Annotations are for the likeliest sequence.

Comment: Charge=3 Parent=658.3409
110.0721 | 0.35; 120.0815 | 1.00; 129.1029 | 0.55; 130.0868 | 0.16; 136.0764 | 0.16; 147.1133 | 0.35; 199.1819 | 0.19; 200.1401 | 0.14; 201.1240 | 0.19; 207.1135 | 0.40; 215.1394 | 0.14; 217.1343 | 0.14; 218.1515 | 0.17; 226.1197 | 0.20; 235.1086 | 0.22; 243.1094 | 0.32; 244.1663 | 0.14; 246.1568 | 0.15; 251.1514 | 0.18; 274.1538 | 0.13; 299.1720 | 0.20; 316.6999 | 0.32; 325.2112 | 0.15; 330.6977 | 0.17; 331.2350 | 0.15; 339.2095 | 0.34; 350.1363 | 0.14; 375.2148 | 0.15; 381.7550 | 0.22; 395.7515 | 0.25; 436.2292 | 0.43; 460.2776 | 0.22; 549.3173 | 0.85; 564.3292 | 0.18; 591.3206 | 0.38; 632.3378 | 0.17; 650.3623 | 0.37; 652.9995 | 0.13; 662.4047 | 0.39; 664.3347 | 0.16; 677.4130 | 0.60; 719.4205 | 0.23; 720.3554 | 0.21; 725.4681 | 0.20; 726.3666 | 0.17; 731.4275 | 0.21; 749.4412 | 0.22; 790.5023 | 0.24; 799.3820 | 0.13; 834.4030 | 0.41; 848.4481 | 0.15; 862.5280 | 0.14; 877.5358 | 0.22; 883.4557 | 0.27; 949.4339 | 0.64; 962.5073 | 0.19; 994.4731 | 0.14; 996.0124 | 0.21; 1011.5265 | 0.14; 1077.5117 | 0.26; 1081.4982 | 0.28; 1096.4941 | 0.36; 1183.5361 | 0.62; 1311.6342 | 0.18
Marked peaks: 147.11 y1+; 218.15 y2+; 331.24 y3+; 460.28 y4+; 591.32 y5+; 720.36 y6+; 834.40 y7+; 949.43 y8+; 1096.49 y9+; 1183.54 y10+; 564.33 b5+; 677.41 b6+; 339.21 b6++; 790.50 b7+; 395.75 b7++; 877.54 b8+; 129.10 y1-H2O+; 130.09 y1-NH3+; 200.14 y2-H2O+; 201.12 y2-NH3+; 274.15 b5-NH3++; 330.70 b6-NH3++; 207.11 int. SF-CO; 235.11 int. SF; 299.17 int. GIQ; 350.14 int. SFD; 436.23 int. HGIQ; 110.07 H immonium; 120.08 F immonium
Top hit: KHGIQLLSFDNEMELAK
Certainty: 0.90
Mods: none | Mass error: -4.0 ppm | Explained intensity: 55% | Neutral mass: 1972.001 Da

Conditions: Organism of origin: Homo sapiens. Fragmentation mode: HCD.